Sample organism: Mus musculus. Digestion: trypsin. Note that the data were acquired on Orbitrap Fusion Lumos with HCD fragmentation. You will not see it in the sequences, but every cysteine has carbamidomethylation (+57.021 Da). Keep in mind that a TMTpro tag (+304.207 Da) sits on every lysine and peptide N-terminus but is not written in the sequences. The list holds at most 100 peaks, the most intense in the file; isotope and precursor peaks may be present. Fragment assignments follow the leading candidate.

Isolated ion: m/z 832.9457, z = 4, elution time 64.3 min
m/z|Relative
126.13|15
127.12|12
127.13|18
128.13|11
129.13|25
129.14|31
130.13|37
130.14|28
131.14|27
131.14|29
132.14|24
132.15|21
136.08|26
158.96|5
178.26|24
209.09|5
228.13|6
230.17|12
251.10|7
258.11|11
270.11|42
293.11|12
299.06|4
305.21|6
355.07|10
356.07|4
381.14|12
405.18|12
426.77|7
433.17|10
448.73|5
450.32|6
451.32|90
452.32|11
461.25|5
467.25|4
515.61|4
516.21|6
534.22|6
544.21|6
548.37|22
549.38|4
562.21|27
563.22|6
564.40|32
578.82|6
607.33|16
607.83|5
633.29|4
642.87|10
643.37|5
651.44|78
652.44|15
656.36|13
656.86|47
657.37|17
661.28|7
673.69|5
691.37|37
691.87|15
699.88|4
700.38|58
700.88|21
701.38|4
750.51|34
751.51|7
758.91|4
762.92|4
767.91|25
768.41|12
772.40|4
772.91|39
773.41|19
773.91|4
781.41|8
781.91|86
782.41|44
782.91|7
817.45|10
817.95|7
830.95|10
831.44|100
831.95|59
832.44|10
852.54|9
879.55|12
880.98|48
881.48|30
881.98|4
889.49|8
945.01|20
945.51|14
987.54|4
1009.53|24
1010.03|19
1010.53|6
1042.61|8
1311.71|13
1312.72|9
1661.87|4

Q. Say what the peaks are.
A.
- 451.32: y1
- 564.40: y2
- 651.44: y3
- 750.51: y4
- 879.55: y5
- 1042.61: y6
- 1311.71: y9
- 656.36: y9++
- 852.54: b2
- 426.77: b2++
- 578.82: b5++
- 607.33: b6++
- 656.86: b7++
- 700.38: b8++
- 781.91: b9++
- 1661.87: b10
- 880.98: b11++
- 945.01: b12++
- 1009.53: b13++
- 691.37: b8-H2O++
- 772.91: b9-H2O++
- 228.13: internal VQ
- 251.10: internal SY
- 258.11: internal QE
- 270.11: internal PGD
- 293.11: internal YE
- 433.17: internal PGDY
- 562.21: internal PGDYE
- 661.28: internal PGDYEV
- 136.08: imm. Y
- 305.21: intact tag
- 126.13: tag reporter
- 127.12: tag reporter
- 127.13: tag reporter
- 128.13: tag reporter
- 129.13: tag reporter
- 129.14: tag reporter
- 130.13: tag reporter
- 130.14: tag reporter
- 131.14: tag reporter
- 131.14: tag reporter
- 132.14: tag reporter
- 132.15: tag reporter
- 452.32: y1 iso1
- 563.22: internal PGDYE iso1
- 607.83: b6++ iso1
- 652.44: y3 iso1
- 657.37: b7++ iso1
- 691.87: b8-H2O++ iso1
- 700.88: b8++ iso1
- 701.38: b8++ iso2
- 751.51: y4 iso1
- 773.41: b9-H2O++ iso1
- 773.91: b9-H2O++ iso2
- 782.41: b9++ iso1
- 782.91: b9++ iso2
- 881.48: b11++ iso1
- 881.98: b11++ iso2
- 945.51: b12++ iso1
- 1010.03: b13++ iso1
- 1010.53: b13++ iso2
- 1312.72: y9 iso1

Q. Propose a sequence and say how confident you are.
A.
* KDGSCGVSYVVQEPGDYEVSIK - confident

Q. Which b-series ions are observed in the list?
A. b2, b5, b6, b7, b8, b9, b10, b11, b12 and b13.

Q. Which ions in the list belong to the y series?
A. y1, y2, y3, y4, y5, y6 and y9.

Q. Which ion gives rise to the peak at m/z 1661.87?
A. m/z 1661.87 is due to b10, that is, the first 10 residues (KDGSCGVSYV), charge 1+.

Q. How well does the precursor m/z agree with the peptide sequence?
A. The calculated m/z is 832.9442, so the error is +1.8 ppm.